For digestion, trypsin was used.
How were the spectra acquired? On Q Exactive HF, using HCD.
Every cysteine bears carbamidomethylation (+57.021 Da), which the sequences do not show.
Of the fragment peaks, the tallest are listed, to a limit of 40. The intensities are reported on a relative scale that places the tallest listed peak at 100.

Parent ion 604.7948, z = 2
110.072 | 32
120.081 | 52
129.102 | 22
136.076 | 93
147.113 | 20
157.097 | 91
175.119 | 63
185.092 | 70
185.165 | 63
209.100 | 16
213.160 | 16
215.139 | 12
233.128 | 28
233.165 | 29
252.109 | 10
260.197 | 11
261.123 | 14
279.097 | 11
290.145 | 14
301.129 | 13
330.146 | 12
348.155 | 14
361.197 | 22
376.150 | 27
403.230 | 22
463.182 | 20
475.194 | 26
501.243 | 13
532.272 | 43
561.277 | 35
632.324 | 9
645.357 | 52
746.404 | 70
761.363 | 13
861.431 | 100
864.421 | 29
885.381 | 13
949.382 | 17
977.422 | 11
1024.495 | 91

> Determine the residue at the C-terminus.
R, arginine.

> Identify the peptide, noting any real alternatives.
* SPYDTLELDR (0.99)

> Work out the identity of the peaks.
175.12 y_1 +R; 290.15 y_2 +D; 403.23 y_3 +L; 532.27 y_4 +E; 645.36 y_5 +L; 746.40 y_6 +T; 861.43 y_7 +D; 1024.50 y_8 +Y; 561.28 y_9++ +P; 185.09 b_2 +SP; 348.16 b_3 +Y; 463.18 b_4 +D; 330.15 b_3-H2O; 157.10 a_2; 215.14 internal TL; 233.13 internal PY-CO; 261.12 internal PY; 279.10 internal YD; 376.15 internal PYD; 136.08 immonium Y

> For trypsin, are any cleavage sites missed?
Missed sites: 0.

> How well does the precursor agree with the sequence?
Error in ppm: +2.5 (calculated m/z 604.7933).

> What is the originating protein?
(thale cress) hypothetical protein (AT9943_LOCUS5784, A0A7G2E9P9), residues 418 to 427 (other genes whose proteins hold it: 3).

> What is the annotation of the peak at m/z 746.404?
The peak at m/z 746.404 comes from y_6, that is, the last 6 residues (TLELDR), charge 1+.